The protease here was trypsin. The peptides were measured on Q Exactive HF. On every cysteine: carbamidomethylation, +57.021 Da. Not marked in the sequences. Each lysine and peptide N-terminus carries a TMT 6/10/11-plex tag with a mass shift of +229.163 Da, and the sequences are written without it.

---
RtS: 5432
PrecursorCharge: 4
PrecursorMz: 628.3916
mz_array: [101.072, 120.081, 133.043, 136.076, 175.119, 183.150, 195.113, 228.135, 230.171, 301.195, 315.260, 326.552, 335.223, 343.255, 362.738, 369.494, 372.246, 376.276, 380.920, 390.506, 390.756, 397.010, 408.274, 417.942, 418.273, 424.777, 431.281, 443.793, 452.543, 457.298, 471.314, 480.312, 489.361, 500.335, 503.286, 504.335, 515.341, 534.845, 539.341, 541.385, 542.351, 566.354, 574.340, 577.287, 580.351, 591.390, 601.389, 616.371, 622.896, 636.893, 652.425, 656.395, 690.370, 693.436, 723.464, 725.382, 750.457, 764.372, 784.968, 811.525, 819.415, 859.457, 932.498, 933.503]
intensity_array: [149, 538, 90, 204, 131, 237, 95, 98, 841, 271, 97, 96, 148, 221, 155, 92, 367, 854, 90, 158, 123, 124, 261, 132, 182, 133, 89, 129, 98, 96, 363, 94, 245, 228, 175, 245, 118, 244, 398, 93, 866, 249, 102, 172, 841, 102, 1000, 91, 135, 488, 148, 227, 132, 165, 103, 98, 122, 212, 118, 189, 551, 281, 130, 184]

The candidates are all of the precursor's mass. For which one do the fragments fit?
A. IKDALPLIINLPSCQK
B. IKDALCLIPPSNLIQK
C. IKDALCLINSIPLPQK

The answer is C, IKDALCLINSIPLPQK. Match counts for b and y ions: 6 for A, 9 for B and 13 for C.

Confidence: secure
Fragment assignments: 101.072 Imm-Q | 133.043 Imm-C(cam) | 230.171 tag ion | 301.195 y3^2+ | 315.260 a1 | 343.255 b1 | 376.276 y1 | 408.274 b3^2+ | 443.793 b4^2+ | 500.335 b5^2+ | 504.335 y2 | 580.351 b6^2+ | 601.389 y3 | 636.893 b7^2+ | 693.436 b8^2+ | 750.457 b9^2+ | 784.968 b10-H2O^2+ | 811.525 y5